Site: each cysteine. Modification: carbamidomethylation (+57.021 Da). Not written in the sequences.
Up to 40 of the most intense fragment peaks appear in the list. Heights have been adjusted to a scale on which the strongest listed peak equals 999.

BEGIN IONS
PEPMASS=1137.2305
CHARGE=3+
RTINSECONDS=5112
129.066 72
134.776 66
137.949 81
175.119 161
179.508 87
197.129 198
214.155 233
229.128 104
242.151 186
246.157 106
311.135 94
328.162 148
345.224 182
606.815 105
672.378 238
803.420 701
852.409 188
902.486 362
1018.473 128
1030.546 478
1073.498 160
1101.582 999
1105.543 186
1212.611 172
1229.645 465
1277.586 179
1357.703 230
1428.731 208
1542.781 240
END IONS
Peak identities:
- y1, 175.12
- y2, 246.16
- y3, 345.22
- y6, 672.38
- y7, 803.42
- y8, 902.49
- y9, 1030.55
- y10, 1101.58
- y11, 1229.65
- y12, 1357.70
- y13, 1428.73
- y14, 1542.78
- b2, 242.15
- y2-NH3, 229.13
- y11-NH3, 1212.61
- y11-NH3(2+), 606.82
- b11-NH3, 1277.59
- b15-NH3(2+), 852.41
- b18-NH3(2+), 1018.47
- a2, 214.16
- int. AQQ, 328.16
Best candidate: QLSVEM(+15.99)NPHLEALNQFNAQQAQVMNNVVAR
Certainty: 0.90
Modifications: oxidation on M6
Chemical formula: C144H233N45O47S2
Monoisotopic mass: 3408.6667 Da
Mass error: +0.9 ppm
Backbone bonds with an ion: 13 of 29
Measured neutral mass: 3408.670 Da
Stretches of unproven order: Q1-L2, S3-F16, N25-V27

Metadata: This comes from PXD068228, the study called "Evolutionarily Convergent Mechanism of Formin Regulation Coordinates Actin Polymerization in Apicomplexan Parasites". The sample was sourced from Toxoplasma gondii ME49. Sample details: strain: ME49; extract: in-gel tryptic digest. Protease used: trypsin. Acquisition instrument: Orbitrap Eclipse.